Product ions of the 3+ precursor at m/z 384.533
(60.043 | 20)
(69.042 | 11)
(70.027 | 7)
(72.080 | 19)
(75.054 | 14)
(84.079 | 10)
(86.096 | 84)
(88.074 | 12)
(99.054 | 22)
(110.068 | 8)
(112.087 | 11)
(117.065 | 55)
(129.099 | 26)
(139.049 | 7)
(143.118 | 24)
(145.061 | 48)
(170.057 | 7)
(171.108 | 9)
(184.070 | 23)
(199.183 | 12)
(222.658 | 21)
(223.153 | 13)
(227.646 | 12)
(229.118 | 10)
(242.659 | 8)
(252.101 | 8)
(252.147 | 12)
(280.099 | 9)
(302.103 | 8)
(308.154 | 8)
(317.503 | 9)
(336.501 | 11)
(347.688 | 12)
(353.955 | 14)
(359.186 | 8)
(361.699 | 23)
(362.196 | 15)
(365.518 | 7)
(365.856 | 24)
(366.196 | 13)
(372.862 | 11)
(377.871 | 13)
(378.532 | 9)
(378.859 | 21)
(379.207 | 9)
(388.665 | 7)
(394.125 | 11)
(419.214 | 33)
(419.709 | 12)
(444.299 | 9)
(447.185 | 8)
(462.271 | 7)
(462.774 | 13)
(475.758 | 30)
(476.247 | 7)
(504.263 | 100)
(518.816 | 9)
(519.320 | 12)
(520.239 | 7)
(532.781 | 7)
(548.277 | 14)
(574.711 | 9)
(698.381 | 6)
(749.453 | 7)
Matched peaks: y3+ +LRR at 444.299, y3++ at 222.658, y5++ +YD at 361.699, y6++ +D at 419.214, y7++ +I at 475.758, y8++ +G at 504.263, b2+ +GS at 145.061, b3-H2O+ at 184.070, a2+ at 117.065, precursor-H2O+++ at 378.532, precursor-NH3+++ at 378.859, internal ID at 229.118, internal DYD at 394.125, Imm-L/I at 86.096, Imm-R-NH3 at 112.087
Proposed sequence: GSGIDYDLRR
Match confidence: 99%
PTMs: none
Molecular formula: C48H78N16O17
Calculated monoisotopic mass: 1150.5731 Da
Share of listed intensity explained: 47%
Cleavages seen: 5 of 9
Neutral mass: 1150.577 Da
Order not shown by the fragments: G1-S2, Y6-D7, L8-R10

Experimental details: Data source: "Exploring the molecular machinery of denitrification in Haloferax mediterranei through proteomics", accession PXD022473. The biological material was derived from Haloferax mediterranei ATCC 33500. Sample conditions: strain: R-4 (ATCC 33500); material: membrane fraction (detergent micelles); genotype: wild type; treatment: anaerobic with 50 mM nitrate (denitrifying); time: 6 days anaerobic incubation; medium: 20% salt water with 0.5% yeast extract; extract: Triton X-100 solubilised membrane proteins; method: reversed-phase peptide LC, positive ESI QTOF, Auto MS/MS. Digestion enzyme: trypsin. Fragmented by CID.